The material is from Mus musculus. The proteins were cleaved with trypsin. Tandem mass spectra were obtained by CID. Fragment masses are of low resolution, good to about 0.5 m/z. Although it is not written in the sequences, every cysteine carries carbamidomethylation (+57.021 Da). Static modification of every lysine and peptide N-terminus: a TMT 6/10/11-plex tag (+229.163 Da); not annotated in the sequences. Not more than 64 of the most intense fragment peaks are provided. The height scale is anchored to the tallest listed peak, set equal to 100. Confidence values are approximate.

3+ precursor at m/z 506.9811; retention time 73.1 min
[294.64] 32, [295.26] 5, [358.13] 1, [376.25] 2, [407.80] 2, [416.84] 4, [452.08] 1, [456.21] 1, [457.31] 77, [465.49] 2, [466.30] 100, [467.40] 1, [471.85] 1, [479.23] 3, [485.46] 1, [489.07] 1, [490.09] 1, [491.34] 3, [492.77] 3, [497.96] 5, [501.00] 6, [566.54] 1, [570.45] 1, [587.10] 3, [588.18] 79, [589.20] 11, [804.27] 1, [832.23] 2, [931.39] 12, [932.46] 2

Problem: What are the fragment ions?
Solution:
m/z 491.34: y2 +DK
m/z 588.18: y3 +P
m/z 294.64: y3^2+
m/z 416.84: b6^2+
m/z 931.39: b7 +V
m/z 466.30: b7^2+
m/z 457.31: a3 or b7-H2O^2+
m/z 501.00: prec-H2O^3+
m/z 589.20: y3 M+1
m/z 932.46: b7 M+1

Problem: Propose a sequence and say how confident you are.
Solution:
#1 VVGVFTVPDK 99%

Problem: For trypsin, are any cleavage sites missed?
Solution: No.

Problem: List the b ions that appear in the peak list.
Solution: b6 and b7.

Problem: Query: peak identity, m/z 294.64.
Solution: The annotation at m/z 294.64 is y3^2+, which stands for the last 3 residues (PDK), charge 2+.

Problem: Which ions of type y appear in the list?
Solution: y2 and y3.